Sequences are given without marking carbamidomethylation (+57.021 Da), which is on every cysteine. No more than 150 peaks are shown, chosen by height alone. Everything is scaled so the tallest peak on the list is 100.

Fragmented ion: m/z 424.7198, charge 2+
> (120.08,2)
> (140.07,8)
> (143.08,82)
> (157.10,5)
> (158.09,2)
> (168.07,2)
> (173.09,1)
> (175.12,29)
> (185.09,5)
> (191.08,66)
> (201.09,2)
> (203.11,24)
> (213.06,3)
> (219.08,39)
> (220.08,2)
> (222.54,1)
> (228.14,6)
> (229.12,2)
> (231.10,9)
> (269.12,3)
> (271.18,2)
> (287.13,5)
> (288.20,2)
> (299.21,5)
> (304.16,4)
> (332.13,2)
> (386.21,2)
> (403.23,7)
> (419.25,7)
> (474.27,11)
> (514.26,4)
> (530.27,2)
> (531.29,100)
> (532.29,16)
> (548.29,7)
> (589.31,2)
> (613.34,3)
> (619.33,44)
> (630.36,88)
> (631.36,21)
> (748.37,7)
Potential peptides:
1. SMVGAVER | near certain, 99%
Modifications: none
Elemental formula: C34H61N11O12S
Theoretical neutral mass: 847.4222 Da
Mass error: +3.4 ppm
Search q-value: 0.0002
Source protein: Ribosome-recycling factor (frr, Q57CY0)
Organism: Brucella abortus
Measured neutral mass: 847.425 Da
Peaks accounted for:
531.29	y5+
630.36	y6+
191.08	a2+
219.08	b2+
175.12	y1+
631.36	y6+ iso1
532.29	y5+ iso1
474.27	y4+
403.23	y3+
228.14	int VGA
157.10	int VG
287.13	y2-NH3+
514.26	y5-NH3+
304.16	y2+
613.34	y6-NH3+
386.21	y3-NH3+
229.12	int VE
158.09	y1-NH3+
220.08	b2+ iso1
Further peaks fit a co-eluting peptide: TEAEMLR (2+, m/z 425.21): b2+ 231.10, y2+ 288.20, y3+ 419.25, y4+ 548.29, y5+ 619.33, y6+ 748.37

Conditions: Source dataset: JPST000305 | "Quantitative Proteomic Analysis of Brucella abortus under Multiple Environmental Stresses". The sample analysed here came from Brucella abortus. Protein digestion was performed with trypsin. Acquisition instrument: Q Exactive.